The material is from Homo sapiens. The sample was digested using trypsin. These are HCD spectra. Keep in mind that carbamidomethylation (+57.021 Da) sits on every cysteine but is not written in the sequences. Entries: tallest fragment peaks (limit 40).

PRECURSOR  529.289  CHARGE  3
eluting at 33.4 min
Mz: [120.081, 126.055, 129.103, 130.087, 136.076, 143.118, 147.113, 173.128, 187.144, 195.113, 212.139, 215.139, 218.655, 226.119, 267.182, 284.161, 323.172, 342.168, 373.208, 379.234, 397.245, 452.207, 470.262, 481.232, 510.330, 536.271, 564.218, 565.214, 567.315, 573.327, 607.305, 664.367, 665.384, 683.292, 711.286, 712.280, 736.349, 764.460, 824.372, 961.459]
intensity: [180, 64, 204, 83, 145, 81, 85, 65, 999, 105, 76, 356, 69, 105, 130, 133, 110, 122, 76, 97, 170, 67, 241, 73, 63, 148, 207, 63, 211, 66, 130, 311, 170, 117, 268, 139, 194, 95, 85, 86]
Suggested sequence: TLISLPPQEATNSSK (confidence 90%)
Modified residues: none
Elemental formula: C68H116N18O25
Theoretical neutral mass: 1584.8359 Da
Share of listed intensity explained: 44%
Bond coverage: 6 of 14
Observed mass: 1584.845 Da
Peak labels:
* 129.103 = y1-H2O+
* 130.087 = y1-NH3+
* 147.113 = y1+
* 187.144 = a2+
* 215.139 = b2+
* 323.172 = internal PPQ
* 397.245 = b4-H2O+
* 481.232 = y9++
* 510.330 = b5-H2O+
* 536.271 = y5+
* 607.305 = y6+
* 736.349 = y7+
* 961.459 = y9+